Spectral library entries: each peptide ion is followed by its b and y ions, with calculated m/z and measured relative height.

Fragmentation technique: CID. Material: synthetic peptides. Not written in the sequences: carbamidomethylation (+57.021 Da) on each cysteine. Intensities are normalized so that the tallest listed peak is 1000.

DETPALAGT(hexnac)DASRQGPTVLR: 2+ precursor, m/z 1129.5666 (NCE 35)
Mz:542.815 y:140 id:y(10)^2
Mz:585.372 y:20 id:y(5)
Mz:627.298 y:20 id:b(6)
Mz:642.393 y:40 id:y(6)
Mz:698.336 y:30 id:b(7)
Mz:752.392 y:10 id:y(12)^2
Mz:755.357 y:10 id:b(8)
Mz:770.452 y:60 id:y(7)
Mz:780.902 y:20 id:y(13)^2
Mz:816.421 y:30 id:y(14)^2
Mz:872.963 y:10 id:y(15)^2
Mz:908.482 y:10 id:y(16)^2
Mz:926.553 y:60 id:y(8)
Mz:957.008 y:80 id:y(17)^2
Mz:985.969 y:50 id:b(18)^2
Mz:1007.532 y:360 id:y(18)^2
Mz:1013.585 y:10 id:y(9)
Mz:1042.511 y:20 id:b(19)^2
Mz:1072.053 y:1000 id:y(19)^2
Mz:1084.622 y:350 id:y(10)
Mz:1488.681 y:30 id:b(13)
Mz:1673.761 y:10 id:b(15)

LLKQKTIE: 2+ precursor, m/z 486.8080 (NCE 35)
Mz:148.060 y:70 id:y(1)
Mz:227.175 y:210 id:b(2)
Mz:242.168 y:30 id:b(4)^2
Mz:261.145 y:100 id:y(2)
Mz:355.270 y:40 id:b(3)
Mz:356.739 y:90 id:b(6)^2
Mz:362.192 y:40 id:y(3)
Mz:373.724 y:1000 id:y(6)^2
Mz:413.281 y:650 id:b(7)^2
Mz:430.266 y:470 id:y(7)^2
Mz:611.424 y:160 id:b(5)
Mz:618.346 y:370 id:y(5)
Mz:712.472 y:170 id:b(6)
Mz:746.441 y:830 id:y(6)
Mz:825.556 y:130 id:b(7)
Mz:859.525 y:50 id:y(7)

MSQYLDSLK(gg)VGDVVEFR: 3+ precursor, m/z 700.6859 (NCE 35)
Mz:219.080 y:20 id:b(2)
Mz:322.187 y:170 id:y(2)
Mz:347.138 y:60 id:b(3)
Mz:411.211 y:20 id:y(7)^2
Mz:451.230 y:260 id:y(3)
Mz:460.745 y:90 id:y(8)^2
Mz:510.202 y:110 id:b(4)
Mz:550.298 y:610 id:y(4)
Mz:581.814 y:290 id:y(9)^2
Mz:590.787 y:140 id:b(9)^2
Mz:623.286 y:200 id:b(5)
Mz:638.356 y:110 id:y(10)^2
Mz:640.321 y:110 id:b(10)^2
Mz:649.367 y:220 id:y(5)
Mz:668.832 y:110 id:b(11)^2
Mz:681.872 y:260 id:y(11)^2
Mz:726.345 y:180 id:b(12)^2
Mz:738.313 y:190 id:b(6)
Mz:739.386 y:380 id:y(12)^2
Mz:764.394 y:320 id:y(6)
Mz:775.880 y:180 id:b(13)^2
Mz:795.928 y:280 id:y(13)^2
Mz:821.415 y:1000 id:y(7)
Mz:825.345 y:140 id:b(7)
Mz:877.460 y:760 id:y(14)^2
Mz:889.935 y:30 id:b(15)^2
Mz:920.484 y:590 id:y(8)
Mz:938.429 y:210 id:b(8)
Mz:941.489 y:350 id:y(15)^2
Mz:963.469 y:40 id:b(16)^2
Mz:985.005 y:540 id:y(16)^2
Mz:1162.621 y:20 id:y(9)
Mz:1180.567 y:60 id:b(9)
Mz:1279.635 y:10 id:b(10)

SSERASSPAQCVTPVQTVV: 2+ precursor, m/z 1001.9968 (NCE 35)
Mz:446.261 y:40 id:y(4)
Mz:618.284 y:70 id:b(6)
Mz:642.382 y:320 id:y(6)
Mz:681.309 y:10 id:b(13)^2
Mz:705.316 y:410 id:b(7)
Mz:743.430 y:270 id:y(7)
Mz:779.370 y:10 id:b(15)^2
Mz:842.498 y:30 id:y(8)
Mz:843.399 y:160 id:b(16)^2
Mz:850.443 y:20 id:y(16)^2
Mz:873.406 y:90 id:b(9)
Mz:893.923 y:280 id:b(17)^2
Mz:914.965 y:50 id:y(17)^2
Mz:943.457 y:1000 id:b(18)^2
Mz:1130.587 y:40 id:y(10)
Mz:1161.495 y:30 id:b(11)
Mz:1260.564 y:450 id:b(12)
Mz:1298.677 y:230 id:y(12)
Mz:1361.611 y:820 id:b(13)
Mz:1385.709 y:40 id:y(13)
Mz:1543.778 y:20 id:y(15)
Mz:1557.733 y:150 id:b(15)
Mz:1685.791 y:30 id:b(16)

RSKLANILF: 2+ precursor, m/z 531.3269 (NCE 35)
Mz:166.086 y:39 id:y(1)
Mz:244.140 y:52 id:b(2)
Mz:279.170 y:117 id:y(2)
Mz:335.703 y:26 id:b(6)^2
Mz:372.235 y:39 id:b(3)
Mz:392.254 y:299 id:y(3)
Mz:448.787 y:1000 id:b(8)^2
Mz:453.276 y:208 id:y(8)^2
Mz:485.319 y:91 id:b(4)
Mz:556.357 y:78 id:b(5)
Mz:670.399 y:104 id:b(6)
Mz:783.484 y:273 id:b(7)
Mz:896.568 y:52 id:b(8)

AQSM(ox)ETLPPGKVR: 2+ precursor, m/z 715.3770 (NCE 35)
Mz:274.187 y:20 id:y(2)
Mz:402.282 y:10 id:y(3)
Mz:459.304 y:20 id:y(4)
Mz:498.795 y:20 id:y(9)^2
Mz:556.357 y:60 id:y(5)
Mz:563.213 y:20 id:b(5)
Mz:572.313 y:30 id:y(10)^2
Mz:578.787 y:20 id:b(11)^2
Mz:615.829 y:190 id:y(11)^2
Mz:628.321 y:30 id:b(12)^2
Mz:653.409 y:1000 id:y(6)
Mz:664.261 y:20 id:b(6)
Mz:679.858 y:40 id:y(12)^2
Mz:766.493 y:90 id:y(7)
Mz:777.345 y:80 id:b(7)
Mz:867.541 y:100 id:y(8)
Mz:874.398 y:20 id:b(8)
Mz:971.450 y:30 id:b(9)
Mz:996.584 y:60 id:y(9)
Mz:1028.472 y:10 id:b(10)
Mz:1143.619 y:20 id:y(10)
Mz:1230.651 y:50 id:y(11)
Mz:1255.635 y:50 id:b(12)

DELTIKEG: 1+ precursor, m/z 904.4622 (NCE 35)
Mz:333.177 y:160 id:y(3)
Mz:358.161 y:50 id:b(3)
Mz:446.261 y:70 id:y(4)
Mz:459.209 y:130 id:b(4)
Mz:547.309 y:70 id:y(5)
Mz:572.293 y:110 id:b(5)
Mz:660.393 y:110 id:y(6)
Mz:700.388 y:50 id:b(6)
Mz:789.435 y:260 id:y(7)
Mz:829.430 y:1000 id:b(7)

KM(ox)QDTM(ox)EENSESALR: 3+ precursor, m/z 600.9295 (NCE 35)
Mz:175.119 y:91 id:y(1)
Mz:276.138 y:68 id:b(2)
Mz:288.203 y:182 id:y(2)
Mz:359.240 y:273 id:y(3)
Mz:384.157 y:205 id:b(6)^2
Mz:388.698 y:136 id:y(7)^2
Mz:404.196 y:68 id:b(3)
Mz:446.272 y:1000 id:y(4)
Mz:448.678 y:477 id:b(7)^2
Mz:453.220 y:91 id:y(8)^2
Mz:513.199 y:1000 id:b(8)^2
Mz:517.741 y:159 id:y(9)^2
Mz:519.223 y:273 id:b(4)
Mz:570.221 y:750 id:b(9)^2
Mz:575.315 y:795 id:y(5)
Mz:591.259 y:477 id:y(10)^2
Mz:613.737 y:455 id:b(10)^2
Mz:620.271 y:205 id:b(5)
Mz:641.783 y:136 id:y(11)^2
Mz:662.347 y:795 id:y(6)
Mz:678.258 y:523 id:b(11)^2
Mz:699.296 y:91 id:y(12)^2
Mz:721.774 y:364 id:b(12)^2
Mz:757.293 y:136 id:b(13)^2
Mz:763.325 y:91 id:y(13)^2
Mz:767.306 y:341 id:b(6)
Mz:776.390 y:977 id:y(7)
Mz:813.835 y:318 id:b(14)^2
Mz:836.843 y:136 id:y(14)^2
Mz:896.349 y:250 id:b(7)
Mz:905.432 y:136 id:y(8)
Mz:1025.391 y:250 id:b(8)
Mz:1034.475 y:114 id:y(9)
Mz:1139.434 y:45 id:b(9)

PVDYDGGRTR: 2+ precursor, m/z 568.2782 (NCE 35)
Mz:175.119 y:95 id:y(1)
Mz:197.128 y:63 id:b(2)
Mz:273.659 y:349 id:y(5)^2
Mz:276.167 y:48 id:y(2)
Mz:312.155 y:143 id:b(3)
Mz:331.172 y:48 id:y(6)^2
Mz:412.704 y:1000 id:y(7)^2
Mz:430.698 y:16 id:b(8)^2
Mz:432.268 y:32 id:y(3)
Mz:470.218 y:143 id:y(8)^2
Mz:475.219 y:413 id:b(4)
Mz:481.222 y:32 id:b(9)^2
Mz:489.289 y:79 id:y(4)
Mz:519.752 y:79 id:y(9)^2
Mz:546.311 y:810 id:y(5)
Mz:590.246 y:270 id:b(5)
Mz:647.267 y:32 id:b(6)
Mz:661.338 y:32 id:y(6)
Mz:824.401 y:48 id:y(7)
Mz:860.390 y:32 id:b(8)
Mz:939.428 y:32 id:y(8)
Mz:961.437 y:95 id:b(9)

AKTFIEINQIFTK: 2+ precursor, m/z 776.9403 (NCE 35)
Mz:248.160 y:51 id:y(2)
Mz:301.187 y:51 id:b(3)
Mz:395.229 y:269 id:y(3)
Mz:448.255 y:141 id:b(4)
Mz:459.258 y:13 id:b(8)^2
Mz:496.774 y:26 id:y(8)^2
Mz:508.313 y:90 id:y(4)
Mz:523.287 y:13 id:b(9)^2
Mz:553.316 y:51 id:y(9)^2
Mz:561.340 y:244 id:b(5)
Mz:636.372 y:77 id:y(5)
Mz:653.364 y:51 id:b(11)^2
Mz:677.374 y:51 id:y(11)^2
Mz:690.382 y:205 id:b(6)
Mz:703.888 y:90 id:b(12)^2
Mz:741.422 y:154 id:y(12)^2
Mz:750.414 y:461 id:y(6)
Mz:803.466 y:244 id:b(7)
Mz:863.499 y:474 id:y(7)
Mz:917.509 y:64 id:b(8)
Mz:992.541 y:1000 id:y(8)
Mz:1045.568 y:128 id:b(9)
Mz:1105.625 y:487 id:y(9)
Mz:1158.652 y:359 id:b(10)
Mz:1252.694 y:436 id:y(10)
Mz:1305.720 y:141 id:b(11)
Mz:1353.741 y:564 id:y(11)
Mz:1406.768 y:103 id:b(12)